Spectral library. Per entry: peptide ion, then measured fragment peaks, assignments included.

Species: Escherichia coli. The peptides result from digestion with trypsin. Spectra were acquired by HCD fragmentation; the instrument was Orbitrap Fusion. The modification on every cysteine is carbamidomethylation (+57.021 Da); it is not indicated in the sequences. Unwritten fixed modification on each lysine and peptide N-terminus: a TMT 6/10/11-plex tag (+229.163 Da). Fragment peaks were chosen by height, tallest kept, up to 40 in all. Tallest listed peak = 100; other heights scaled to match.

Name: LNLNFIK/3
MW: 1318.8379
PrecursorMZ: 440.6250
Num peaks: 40
120.081 32 F immonium
176.166 3
183.113 2
188.166 2
217.097 2
218.150 2
228.134 2
229.155 2
230.176 22
233.165 3
234.124 2
245.092 2
248.187 3
263.187 10
315.266 7 a1
330.181 4
331.260 4
343.260 23 b1
359.255 3 y1-NH3
360.287 2
375.279 4
376.268 2
376.282 100 y1
385.229 3
416.253 2
429.308 8 a2
456.300 3
457.303 88 b2
489.366 36 y2
542.393 17 a3
570.387 30 b3
636.434 12 y3
639.409 3
656.435 8 a4
667.404 2 b4-NH3
684.430 39 b4
786.477 2
803.504 6 a5
814.472 2 b5-NH3
831.498 5 b5
Est. probability: 0.99